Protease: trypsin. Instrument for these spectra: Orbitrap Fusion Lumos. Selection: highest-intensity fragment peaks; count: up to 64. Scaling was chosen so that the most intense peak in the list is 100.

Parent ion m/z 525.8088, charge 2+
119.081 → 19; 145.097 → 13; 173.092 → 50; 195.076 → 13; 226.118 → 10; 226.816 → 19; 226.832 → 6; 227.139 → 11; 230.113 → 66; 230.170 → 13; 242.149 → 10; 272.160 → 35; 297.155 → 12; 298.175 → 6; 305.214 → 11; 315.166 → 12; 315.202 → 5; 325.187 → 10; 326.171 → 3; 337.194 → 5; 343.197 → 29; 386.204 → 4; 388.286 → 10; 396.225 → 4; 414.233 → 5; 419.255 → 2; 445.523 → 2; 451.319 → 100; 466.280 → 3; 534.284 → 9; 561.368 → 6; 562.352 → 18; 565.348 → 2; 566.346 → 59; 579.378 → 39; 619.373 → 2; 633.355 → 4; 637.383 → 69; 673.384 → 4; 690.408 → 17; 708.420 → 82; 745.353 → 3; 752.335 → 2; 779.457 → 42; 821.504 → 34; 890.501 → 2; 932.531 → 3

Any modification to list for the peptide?
Yes. Mods: a TMTpro tag on K8.

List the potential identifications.
TAVAAADK(tmtpro) 99%

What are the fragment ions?
  145.097 a2
  173.092 b2
  242.149 int(AVA)
  272.160 b3
  305.214 whole tag
  315.202 a4
  325.187 b4-H2O
  343.197 b4
  396.225 b5-H2O
  414.233 b5
  451.319 y1
  466.280 y7-H2O++
  566.346 y2
  619.373 y3-H2O
  637.383 y3
  690.408 y4-H2O
  708.420 y4
  779.457 y5
  932.531 y7-NH3

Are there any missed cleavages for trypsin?
No missed cleavages.